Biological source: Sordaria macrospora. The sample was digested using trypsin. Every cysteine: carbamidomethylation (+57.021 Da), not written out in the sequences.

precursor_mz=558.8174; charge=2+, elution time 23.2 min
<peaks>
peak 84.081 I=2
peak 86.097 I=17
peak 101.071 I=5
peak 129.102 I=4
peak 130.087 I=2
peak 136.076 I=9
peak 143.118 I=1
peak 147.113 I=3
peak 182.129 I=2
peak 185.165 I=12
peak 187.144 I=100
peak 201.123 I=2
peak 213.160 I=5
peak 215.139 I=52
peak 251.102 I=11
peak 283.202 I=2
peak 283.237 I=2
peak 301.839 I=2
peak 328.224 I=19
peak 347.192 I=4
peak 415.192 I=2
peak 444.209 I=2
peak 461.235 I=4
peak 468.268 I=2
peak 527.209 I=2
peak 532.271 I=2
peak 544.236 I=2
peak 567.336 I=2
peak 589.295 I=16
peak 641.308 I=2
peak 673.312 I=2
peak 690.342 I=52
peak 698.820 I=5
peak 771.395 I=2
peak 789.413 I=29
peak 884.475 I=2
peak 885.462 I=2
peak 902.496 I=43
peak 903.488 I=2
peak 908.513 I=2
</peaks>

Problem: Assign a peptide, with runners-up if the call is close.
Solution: TILVTGANAEK
Posterior probability: 0.99

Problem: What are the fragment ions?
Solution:
84.081 → imm(K-NH3)
86.097 → imm(L/I)
129.102 → y1-H2O
130.087 → y1-NH3
147.113 → y1
185.165 → LV-CO internal
187.144 → a2
201.123 → VT internal
213.160 → LV internal
215.139 → b2
328.224 → b3
347.192 → y3
444.209 → y4-NH3
461.235 → y4
532.271 → y5
589.295 → y6
673.312 → y7-NH3
690.342 → y7
771.395 → y8-H2O
789.413 → y8
884.475 → y9-H2O
885.462 → y9-NH3
902.496 → y9

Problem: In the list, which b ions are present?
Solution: b2 and b3.

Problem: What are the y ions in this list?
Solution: y1, y3, y4, y5, y6, y7, y8 and y9.

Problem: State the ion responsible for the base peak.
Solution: The peak at m/z 187.144 is a2: the first 2 residues (TI), charge 1+, minus CO.

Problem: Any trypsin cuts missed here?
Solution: None were missed.